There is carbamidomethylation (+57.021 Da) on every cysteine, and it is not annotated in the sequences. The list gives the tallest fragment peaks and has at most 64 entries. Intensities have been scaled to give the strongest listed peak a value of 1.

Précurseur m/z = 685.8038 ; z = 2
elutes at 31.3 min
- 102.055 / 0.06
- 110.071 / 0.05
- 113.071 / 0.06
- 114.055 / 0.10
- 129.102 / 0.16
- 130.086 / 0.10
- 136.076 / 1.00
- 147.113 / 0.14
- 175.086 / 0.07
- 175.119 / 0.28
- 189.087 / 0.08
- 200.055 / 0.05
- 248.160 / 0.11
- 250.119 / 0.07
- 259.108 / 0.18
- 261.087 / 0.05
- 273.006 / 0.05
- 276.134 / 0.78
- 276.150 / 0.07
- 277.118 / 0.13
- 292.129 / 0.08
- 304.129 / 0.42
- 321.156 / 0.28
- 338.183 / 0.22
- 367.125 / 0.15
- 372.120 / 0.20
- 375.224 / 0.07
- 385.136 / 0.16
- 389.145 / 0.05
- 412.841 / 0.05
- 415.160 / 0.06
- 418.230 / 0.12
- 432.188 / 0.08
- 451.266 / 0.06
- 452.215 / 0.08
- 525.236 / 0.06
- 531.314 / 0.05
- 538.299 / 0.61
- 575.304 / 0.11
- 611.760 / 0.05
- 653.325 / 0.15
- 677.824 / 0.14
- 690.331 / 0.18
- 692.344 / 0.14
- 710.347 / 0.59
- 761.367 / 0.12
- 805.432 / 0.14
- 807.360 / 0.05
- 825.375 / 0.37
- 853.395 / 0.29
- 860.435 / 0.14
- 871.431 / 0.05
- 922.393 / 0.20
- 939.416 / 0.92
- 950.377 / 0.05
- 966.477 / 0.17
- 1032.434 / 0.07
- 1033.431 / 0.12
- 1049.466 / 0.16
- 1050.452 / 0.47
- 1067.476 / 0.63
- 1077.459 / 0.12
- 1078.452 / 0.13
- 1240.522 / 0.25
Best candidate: [Delta:H(2)C(2)]-NYQNDGDSIYR
Probability correct: 0.85
Other possibilities: other - 0.15
Calculated monoisotopic mass: 1369.5899 Da; Explained intensity: 63%; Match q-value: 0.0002; Protein match: succinate dehydrogenase (sdhA, A0A0S3UKA6); Location: 87-97
What each peak is:
  175.12 y(1)
  338.18 y(2)
  451.27 y(3)
  538.30 y(4)
  653.33 y(5)
  710.35 y(6)
  825.38 y(7)
  939.42 y(8)
  1067.48 y(9)
  304.13 b(2)
  432.19 b(3)
  1033.43 b(9)
  321.16 y(2)-NH3
  807.36 y(7)-H2O
  922.39 y(8)-NH3
  1049.47 y(9)-H2O
  1050.45 y(9)-NH3
  525.24 y(9)-H2O 2+
  415.16 b(3)-NH3
  113.07 a(1)
  276.13 a(2)
  292.13 internal YQ
  136.08 immonium Y

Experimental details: Source species: Prevotella intermedia ATCC 25611 = DSM 20706. Sample details: strain: ATCC 25611. Proteins were cut into peptides with trypsin. The instrument used was Orbitrap Fusion Lumos.